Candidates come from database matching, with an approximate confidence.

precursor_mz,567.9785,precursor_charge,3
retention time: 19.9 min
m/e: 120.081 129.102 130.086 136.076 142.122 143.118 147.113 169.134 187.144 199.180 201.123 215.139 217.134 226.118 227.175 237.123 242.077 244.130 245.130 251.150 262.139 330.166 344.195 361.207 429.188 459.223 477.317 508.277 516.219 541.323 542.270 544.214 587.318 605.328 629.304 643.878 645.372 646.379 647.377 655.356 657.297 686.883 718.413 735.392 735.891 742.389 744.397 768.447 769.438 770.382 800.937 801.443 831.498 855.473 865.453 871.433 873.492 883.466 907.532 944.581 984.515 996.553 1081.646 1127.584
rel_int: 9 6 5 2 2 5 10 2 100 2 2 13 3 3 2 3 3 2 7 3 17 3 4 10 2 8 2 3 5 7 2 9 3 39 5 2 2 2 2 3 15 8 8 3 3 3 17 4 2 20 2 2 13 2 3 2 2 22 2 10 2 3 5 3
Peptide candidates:
1. TLDSGFHILIPFVDK	0.99
Elemental formula: C81H124N18O22
Monoisotopic mass: 1700.9138 Da
Error: -0.1 ppm
Explained intensity: 71%
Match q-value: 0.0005
Precursor neutral mass: 1700.914 Da
Order not shown by the fragments: S4-F6
Fragment annotation: 120.08 Imm-F | 129.10 y1-H2O | 130.09 y1-NH3 | 147.11 y1 | 187.14 a2 | 199.18 internal IL-CO | 215.14 b2 | 217.13 internal PF-CO | 227.18 internal IL | 244.13 y2-H2O | 245.13 internal PF | 251.15 internal HI | 262.14 y2 | 330.17 b3 | 344.20 internal PFV | 361.21 y3 | 429.19 internal SGFH | 459.22 internal PFVD | 477.32 internal HILI | 508.28 y4 | 541.32 y9^2 | 587.32 y5-H2O | 605.33 y5 | 686.88 y12^2 | 718.41 y6 | 735.39 y13-H2O^2 | 735.89 y13-NH3^2 | 744.40 y13^2 | 800.94 y14^2 | 801.44 y14^2 iso1 | 831.50 y7 | 871.43 b8 | 944.58 y8 | 984.52 b9 | 1081.65 y9

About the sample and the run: Experimental condition: organism: unclassified Chromatiaceae bacterium; strain: isolate SS13; material: cells. For digestion, trypsin was used. Run on Q Exactive HF.